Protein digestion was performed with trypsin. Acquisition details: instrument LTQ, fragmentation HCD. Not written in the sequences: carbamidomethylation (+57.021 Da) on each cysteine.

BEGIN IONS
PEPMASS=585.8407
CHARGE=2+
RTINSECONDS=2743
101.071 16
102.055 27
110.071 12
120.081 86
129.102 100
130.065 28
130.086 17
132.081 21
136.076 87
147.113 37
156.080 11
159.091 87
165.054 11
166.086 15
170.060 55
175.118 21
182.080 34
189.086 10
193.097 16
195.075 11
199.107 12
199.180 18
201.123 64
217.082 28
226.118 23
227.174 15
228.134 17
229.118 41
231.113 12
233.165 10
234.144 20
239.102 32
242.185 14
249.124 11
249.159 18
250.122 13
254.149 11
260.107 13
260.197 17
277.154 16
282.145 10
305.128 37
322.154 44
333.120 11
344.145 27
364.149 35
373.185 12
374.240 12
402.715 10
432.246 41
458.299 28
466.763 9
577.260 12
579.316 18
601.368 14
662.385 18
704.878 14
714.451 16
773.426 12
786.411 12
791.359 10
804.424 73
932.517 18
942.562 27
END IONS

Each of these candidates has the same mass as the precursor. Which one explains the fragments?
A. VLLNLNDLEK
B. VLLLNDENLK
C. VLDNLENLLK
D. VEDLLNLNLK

D
A count of matched b and y ions gives 1 for A, 3 for B, 2 for C and 8 for D.

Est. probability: 0.99
Fragment matches: 102.06: imm E, 129.10: y1-H2O, 130.09: y1-NH3, 147.11: y1, 201.12: a2, 229.12: b2, 242.19: y2-H2O, 260.20: y2, 344.15: b3, 374.24: y3, 601.37: y5, 714.45: y6, 942.56: y8